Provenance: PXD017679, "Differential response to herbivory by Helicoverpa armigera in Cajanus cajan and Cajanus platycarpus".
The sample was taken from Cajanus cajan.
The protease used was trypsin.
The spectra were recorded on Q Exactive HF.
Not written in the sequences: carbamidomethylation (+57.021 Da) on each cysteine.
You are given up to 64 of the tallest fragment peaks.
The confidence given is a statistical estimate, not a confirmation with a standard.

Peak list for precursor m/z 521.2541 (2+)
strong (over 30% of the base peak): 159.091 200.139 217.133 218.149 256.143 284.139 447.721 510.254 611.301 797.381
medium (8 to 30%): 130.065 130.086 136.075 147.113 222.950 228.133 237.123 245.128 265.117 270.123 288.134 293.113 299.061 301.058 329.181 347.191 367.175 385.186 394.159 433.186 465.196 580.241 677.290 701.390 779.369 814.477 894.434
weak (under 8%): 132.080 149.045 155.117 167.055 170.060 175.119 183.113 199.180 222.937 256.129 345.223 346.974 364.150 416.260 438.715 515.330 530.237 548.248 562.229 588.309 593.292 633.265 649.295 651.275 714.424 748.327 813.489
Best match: FPWTYEAK
Match confidence: 99%
Alternative assignments: none close
Elemental formula: C52H68N10O13 | Calculated mass: 1040.4967 Da | Precursor mass error: -3.0 ppm | Bond coverage: 7 of 7 | Protein match: (S)-ureidoglycine aminohydrolase cupin domain-containing protein (KK1_007289, A0A151U5K9) | Residues: 75-82
Ion assignments:
147.113 → y1 +K
218.149 → y2 +A
347.191 → y3 +E
510.254 → y4 +Y
611.301 → y5 +T
797.381 → y6 +W
894.434 → y7 +P
447.721 → y7++
245.128 → b2 +FP
130.086 → y1-NH3
200.139 → y2-H2O
329.181 → y3-H2O
593.292 → y5-H2O
779.369 → y6-H2O
438.715 → y7-H2O++
217.133 → a2
237.123 → TY-CO internal
256.143 → PW-CO internal
265.117 → TY internal
270.123 → WT-H2O internal
284.139 → PW internal
288.134 → WT internal
293.113 → YE internal
364.150 → YEA internal
367.175 → PWT-H2O internal
385.186 → PWT internal
394.159 → TYE internal
465.196 → TYEA internal
548.248 → PWTY internal
580.241 → WTYE internal
677.290 → PWTYE internal
748.327 → PWTYEA internal
136.075 → Imm-Y
159.091 → Imm-W